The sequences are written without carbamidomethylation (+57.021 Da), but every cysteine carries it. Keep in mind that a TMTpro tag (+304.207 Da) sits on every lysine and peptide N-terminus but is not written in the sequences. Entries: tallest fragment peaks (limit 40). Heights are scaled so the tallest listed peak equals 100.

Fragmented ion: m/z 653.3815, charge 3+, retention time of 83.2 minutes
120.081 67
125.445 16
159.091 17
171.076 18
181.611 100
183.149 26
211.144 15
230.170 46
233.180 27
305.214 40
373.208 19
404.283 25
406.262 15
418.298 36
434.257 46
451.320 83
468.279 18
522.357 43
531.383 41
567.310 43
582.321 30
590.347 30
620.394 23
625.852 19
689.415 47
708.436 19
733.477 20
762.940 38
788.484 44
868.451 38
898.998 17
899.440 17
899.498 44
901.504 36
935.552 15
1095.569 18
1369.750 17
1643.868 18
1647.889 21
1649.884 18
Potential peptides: {"AVDVVLDCFLAK": 0.90}
Molecular formula: C77[13C]14H150N16[15N]4O24S
Bond coverage: 5 of 11
From protein: Tapasin-related protein (TAPBPL, Q9BX59)
Position in protein: 32-43
Protein's organism: Homo sapiens
Precursor neutral mass: 1957.123 Da
Order not shown by the fragments: A1-D3, L6-L10
Fragment matches:
| m/z | ion |
|---|---|
| 120.081 | Imm-F |
| 305.214 | tag ion |
| 451.320 | y1 |
| 522.357 | y2 |
| 590.347 | b3 |
| 689.415 | b4 |
| 788.484 | b5 |

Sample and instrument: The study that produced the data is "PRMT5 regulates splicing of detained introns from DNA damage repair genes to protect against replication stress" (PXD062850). Organism: Homo sapiens. Conditions of this sample: material: Merkel cell carcinoma cells. Cleaved with trypsin. Fragment spectra were generated by HCD and measured on Orbitrap Eclipse.